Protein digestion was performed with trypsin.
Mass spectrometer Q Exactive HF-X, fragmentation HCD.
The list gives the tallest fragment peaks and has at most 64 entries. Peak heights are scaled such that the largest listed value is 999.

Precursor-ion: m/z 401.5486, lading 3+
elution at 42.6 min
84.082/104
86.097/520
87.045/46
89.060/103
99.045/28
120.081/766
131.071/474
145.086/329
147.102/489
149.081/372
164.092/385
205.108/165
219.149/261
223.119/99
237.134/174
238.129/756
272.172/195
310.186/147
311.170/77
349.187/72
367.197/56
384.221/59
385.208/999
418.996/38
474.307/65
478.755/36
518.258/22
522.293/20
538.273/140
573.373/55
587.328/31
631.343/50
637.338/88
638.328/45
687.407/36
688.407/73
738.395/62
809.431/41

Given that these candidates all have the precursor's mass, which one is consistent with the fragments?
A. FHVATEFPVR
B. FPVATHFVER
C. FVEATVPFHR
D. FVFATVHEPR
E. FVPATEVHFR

Option D: FVFATVHEPR. Matched b and y ions: 0 for A, 0 for B, 1 for C, 6 for D and 1 for E.

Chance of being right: 99%
Annotation: 120.081 (imm. F), 219.149 (a_2), 272.172 (y_2), 538.273 (y_4), 637.338 (y_5), 738.395 (y_6), 809.431 (y_7), 478.755 (y_8 2+)